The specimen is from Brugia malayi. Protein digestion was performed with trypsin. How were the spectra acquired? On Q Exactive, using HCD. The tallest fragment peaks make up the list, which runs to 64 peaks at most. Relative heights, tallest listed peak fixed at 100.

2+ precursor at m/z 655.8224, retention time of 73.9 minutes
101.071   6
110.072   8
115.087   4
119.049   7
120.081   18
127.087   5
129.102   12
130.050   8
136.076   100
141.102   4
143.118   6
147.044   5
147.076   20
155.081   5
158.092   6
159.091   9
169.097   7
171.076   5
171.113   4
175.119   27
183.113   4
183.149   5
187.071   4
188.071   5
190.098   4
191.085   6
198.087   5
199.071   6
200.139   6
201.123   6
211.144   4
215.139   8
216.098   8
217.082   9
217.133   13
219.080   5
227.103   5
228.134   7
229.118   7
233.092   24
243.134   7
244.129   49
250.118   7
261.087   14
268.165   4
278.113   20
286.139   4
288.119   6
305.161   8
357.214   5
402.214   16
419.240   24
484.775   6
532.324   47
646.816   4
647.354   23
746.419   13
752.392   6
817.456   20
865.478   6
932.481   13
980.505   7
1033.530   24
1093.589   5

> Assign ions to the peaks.
- y1, 175.119
- y3, 419.240
- y4, 532.324
- y5, 647.354
- y6, 746.419
- y7, 817.456
- y8, 932.481
- y9, 1033.530
- b2, 278.113
- y1-17, 158.092
- y2-17, 305.161
- y3-17, 402.214
- b2-17, 261.087
- a2, 250.118
- prec-18^2, 646.816
- internal AV-28, 143.118
- internal AV, 171.113
- internal LP-28, 183.149
- internal DA, 187.071
- internal NT-18, 198.087
- internal TD-18, 199.071
- internal DL-28, 201.123
- internal LP, 211.144
- internal NT, 216.098
- internal TD, 217.082
- internal DL, 229.118
- internal DAV, 286.139
- internal TDA, 288.119
- immonium F, 120.081
- immonium Y, 136.076

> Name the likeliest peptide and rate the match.
YNTDAVDLPFR
Confidence: 99%
Other possibilities: none close

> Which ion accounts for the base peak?
The ion immonium Y gives the peak at m/z 136.076; it corresponds to the immonium ion of tyrosine.

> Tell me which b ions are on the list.
b2.